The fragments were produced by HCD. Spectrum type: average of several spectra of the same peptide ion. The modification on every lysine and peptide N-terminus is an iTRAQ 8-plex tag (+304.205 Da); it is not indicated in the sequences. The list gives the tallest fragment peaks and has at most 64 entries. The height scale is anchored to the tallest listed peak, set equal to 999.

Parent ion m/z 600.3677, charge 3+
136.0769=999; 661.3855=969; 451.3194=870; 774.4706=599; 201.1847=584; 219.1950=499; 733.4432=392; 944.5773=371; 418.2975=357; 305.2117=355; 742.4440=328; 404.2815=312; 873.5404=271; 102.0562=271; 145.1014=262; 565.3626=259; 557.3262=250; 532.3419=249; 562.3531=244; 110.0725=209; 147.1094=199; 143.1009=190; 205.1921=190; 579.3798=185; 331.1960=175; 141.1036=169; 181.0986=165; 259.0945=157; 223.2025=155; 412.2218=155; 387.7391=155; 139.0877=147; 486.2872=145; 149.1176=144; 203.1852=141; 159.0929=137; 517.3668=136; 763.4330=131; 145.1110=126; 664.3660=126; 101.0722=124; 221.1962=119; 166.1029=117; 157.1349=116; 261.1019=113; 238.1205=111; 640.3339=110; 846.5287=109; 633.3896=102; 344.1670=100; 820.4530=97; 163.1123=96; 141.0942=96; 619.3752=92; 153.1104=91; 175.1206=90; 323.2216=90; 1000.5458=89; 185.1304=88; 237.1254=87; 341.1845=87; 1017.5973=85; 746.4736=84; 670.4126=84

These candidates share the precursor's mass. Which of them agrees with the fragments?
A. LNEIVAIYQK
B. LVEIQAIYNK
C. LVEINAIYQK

A. Ion types: b and y; matched: 9 for A, 4 for B and 7 for C.

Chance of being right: 99%
Explained peaks: {"y1": 451.3194, "y2": 579.3798, "y3": 742.4440, "b1": 418.2975, "b2": 532.3419, "b3": 661.3855, "b4": 774.4706, "b5": 873.5404, "b6": 944.5773, "y2-NH3": 562.3531, "a3": 633.3896, "a4": 746.4736, "imm(Q)": 101.0722, "imm(E)": 102.0562, "imm(Y)": 136.0769, "tag ion": 305.2117}